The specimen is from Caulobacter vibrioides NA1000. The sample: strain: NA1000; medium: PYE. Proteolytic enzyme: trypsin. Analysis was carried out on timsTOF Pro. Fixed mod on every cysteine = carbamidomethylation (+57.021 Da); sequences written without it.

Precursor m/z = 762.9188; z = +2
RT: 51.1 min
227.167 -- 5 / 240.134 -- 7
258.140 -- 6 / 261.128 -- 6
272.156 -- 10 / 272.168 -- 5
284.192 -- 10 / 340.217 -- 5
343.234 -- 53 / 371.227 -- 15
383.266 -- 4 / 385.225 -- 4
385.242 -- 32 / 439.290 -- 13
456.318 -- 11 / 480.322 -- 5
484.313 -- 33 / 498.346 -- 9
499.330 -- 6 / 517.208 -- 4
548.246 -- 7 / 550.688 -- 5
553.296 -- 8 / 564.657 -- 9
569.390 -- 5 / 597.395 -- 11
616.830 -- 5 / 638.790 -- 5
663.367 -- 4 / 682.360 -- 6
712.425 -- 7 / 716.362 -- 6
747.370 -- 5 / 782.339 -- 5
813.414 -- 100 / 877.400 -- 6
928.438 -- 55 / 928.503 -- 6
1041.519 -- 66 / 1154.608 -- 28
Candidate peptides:
1. VTGLLLDPYFSATK: 0.99
Formula: C72H113N15O21
Monoisotopic mass: 1523.8235 Da
Error: -0.3 ppm
From protein: Glycerol kinase (glpK, A0A0H3C917)
Cleavage: one end was not made by the enzyme
Residues the ladder does not order: V1-G3, F10-K14
Annotated peaks:
  240.134 b(3)-H2O
  258.140 b(3)
  343.234 a(4)
  371.227 b(4)
  385.242 internal-TGLL
  456.318 a(5)
  484.313 b(5)
  553.296 y(5)
  597.395 b(6)
  712.425 b(7)
  716.362 y(6)
  813.414 y(7)
  928.438 y(8)
  1041.519 y(9)
  1154.608 y(10)